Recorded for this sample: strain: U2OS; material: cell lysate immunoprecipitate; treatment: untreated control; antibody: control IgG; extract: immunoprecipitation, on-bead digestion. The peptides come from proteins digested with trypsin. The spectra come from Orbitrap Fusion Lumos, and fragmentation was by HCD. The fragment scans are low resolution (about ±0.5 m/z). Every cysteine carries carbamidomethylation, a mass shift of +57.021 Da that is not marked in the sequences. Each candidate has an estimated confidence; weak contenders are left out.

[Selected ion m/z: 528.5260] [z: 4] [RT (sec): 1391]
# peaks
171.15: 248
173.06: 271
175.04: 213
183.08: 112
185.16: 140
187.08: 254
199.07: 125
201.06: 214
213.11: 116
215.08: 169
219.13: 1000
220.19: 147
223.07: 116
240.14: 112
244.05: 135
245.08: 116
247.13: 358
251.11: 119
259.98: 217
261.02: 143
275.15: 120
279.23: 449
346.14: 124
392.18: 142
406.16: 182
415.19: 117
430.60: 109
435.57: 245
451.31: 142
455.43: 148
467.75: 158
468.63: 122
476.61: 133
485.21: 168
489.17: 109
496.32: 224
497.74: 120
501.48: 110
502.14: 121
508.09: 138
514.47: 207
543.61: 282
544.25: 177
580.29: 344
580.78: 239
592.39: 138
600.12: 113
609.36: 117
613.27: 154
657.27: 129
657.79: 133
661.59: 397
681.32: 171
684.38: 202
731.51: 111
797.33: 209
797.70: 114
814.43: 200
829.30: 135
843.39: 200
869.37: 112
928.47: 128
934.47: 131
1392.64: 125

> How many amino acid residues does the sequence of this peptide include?
It has 18 residues.

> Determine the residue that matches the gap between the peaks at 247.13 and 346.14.
A gap of 99.01 fits valine (V), residue mass 99.07.

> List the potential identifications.
FVVTGSKDETIHIYDMKK
Confidence in the match: confident, 99%

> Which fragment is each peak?
a2: 219.13
b2: 247.13
y2: 275.15
b3: 346.14
y3: 406.16
y7++: 467.75
b11-H2O++: 580.29
b16+++: 613.27
b12++: 657.79
y5: 684.38
y6: 797.33
y7: 934.47
y11: 1392.64

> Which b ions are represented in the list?
b2, b3, b12 and b16.

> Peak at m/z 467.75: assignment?
The peak at m/z 467.75 is assigned to y7++, which represents the last 7 residues (HIYDMKK), charge 2+.